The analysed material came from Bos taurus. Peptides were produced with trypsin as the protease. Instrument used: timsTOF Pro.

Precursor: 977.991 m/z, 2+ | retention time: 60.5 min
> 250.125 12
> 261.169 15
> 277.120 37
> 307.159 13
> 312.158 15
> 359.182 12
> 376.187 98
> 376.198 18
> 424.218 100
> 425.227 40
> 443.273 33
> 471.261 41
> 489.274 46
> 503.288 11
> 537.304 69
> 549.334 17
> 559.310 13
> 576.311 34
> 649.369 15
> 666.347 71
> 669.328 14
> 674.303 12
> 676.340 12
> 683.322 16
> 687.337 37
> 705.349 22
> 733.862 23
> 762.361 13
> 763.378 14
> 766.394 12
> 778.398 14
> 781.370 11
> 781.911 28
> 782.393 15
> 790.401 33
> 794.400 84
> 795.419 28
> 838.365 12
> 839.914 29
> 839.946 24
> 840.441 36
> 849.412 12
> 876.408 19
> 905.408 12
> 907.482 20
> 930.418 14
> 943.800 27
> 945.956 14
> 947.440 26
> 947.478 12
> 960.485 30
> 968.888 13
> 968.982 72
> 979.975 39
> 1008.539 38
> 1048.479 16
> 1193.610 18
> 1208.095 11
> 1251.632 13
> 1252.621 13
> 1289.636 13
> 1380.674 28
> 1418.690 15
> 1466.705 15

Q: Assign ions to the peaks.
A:
m/z 424.218: y_3
m/z 537.304: y_4
m/z 666.347: y_5
m/z 794.400: y_6
m/z 907.482: y_7
m/z 1008.539: y_8
m/z 1193.610: y_10
m/z 1466.705: y_13
m/z 733.862: y_13 2+
m/z 790.401: y_14 2+
m/z 839.946: y_15 2+
m/z 277.120: b_2
m/z 376.187: b_3
m/z 489.274: b_4
m/z 576.311: b_5
m/z 705.349: b_6
m/z 762.361: b_7
m/z 876.408: b_8
m/z 947.440: b_9
m/z 1048.479: b_10
m/z 1289.636: b_12
m/z 1418.690: b_13
m/z 471.261: b_4-H2O
m/z 687.337: b_6-H2O
m/z 930.418: b_9-NH3
m/z 968.982: parent-H2O 2+
m/z 840.441: y_15 2+ 13C

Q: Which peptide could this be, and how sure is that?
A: EFVLSEGNATLQEIYNK - 99%

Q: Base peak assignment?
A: You are looking at y_3 at m/z 424.218, which corresponds to the last 3 residues (YNK), charge 1+.